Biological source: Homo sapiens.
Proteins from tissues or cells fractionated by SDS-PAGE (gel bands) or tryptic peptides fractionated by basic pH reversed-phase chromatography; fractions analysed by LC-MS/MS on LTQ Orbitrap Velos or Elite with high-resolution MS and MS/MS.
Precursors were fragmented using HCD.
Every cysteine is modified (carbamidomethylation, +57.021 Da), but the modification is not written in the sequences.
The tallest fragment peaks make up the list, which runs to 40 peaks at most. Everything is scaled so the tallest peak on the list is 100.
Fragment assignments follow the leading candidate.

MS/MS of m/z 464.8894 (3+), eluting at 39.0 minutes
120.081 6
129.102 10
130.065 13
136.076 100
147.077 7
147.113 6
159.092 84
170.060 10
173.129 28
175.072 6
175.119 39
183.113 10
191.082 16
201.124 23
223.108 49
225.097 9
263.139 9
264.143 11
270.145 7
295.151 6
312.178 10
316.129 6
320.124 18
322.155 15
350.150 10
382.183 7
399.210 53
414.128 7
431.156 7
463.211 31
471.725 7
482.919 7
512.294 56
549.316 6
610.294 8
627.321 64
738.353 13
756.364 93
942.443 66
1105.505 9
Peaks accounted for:
  175.119 y1
  312.178 y2
  399.210 y3
  512.294 y4
  627.321 y5
  756.364 y6
  942.443 y7
  471.725 y7^2+
  1105.505 y8
  201.124 b2
  295.151 y2-17
  382.183 y3-17
  610.294 y5-17
  738.353 y6-18
  463.211 y7-17^2+
  183.113 b2-18
  270.145 b3-18
  173.129 a2
  147.077 int SS-28
  175.072 int SS
  225.097 int SH
  316.129 int WE
  322.155 int YW-28
  350.150 int YW
  431.156 int WED
  136.076 immonium Y
  159.092 immonium W
Proposed sequence: LSSYWEDISHR - near certain, 99%
Modifications: none; Chemical formula: C62H89N17O20; Monoisotopic mass: 1391.6470 Da; Matched intensity: 82%; Precursor neutral mass: 1391.646 Da; Stretches of unproven order: L1-S2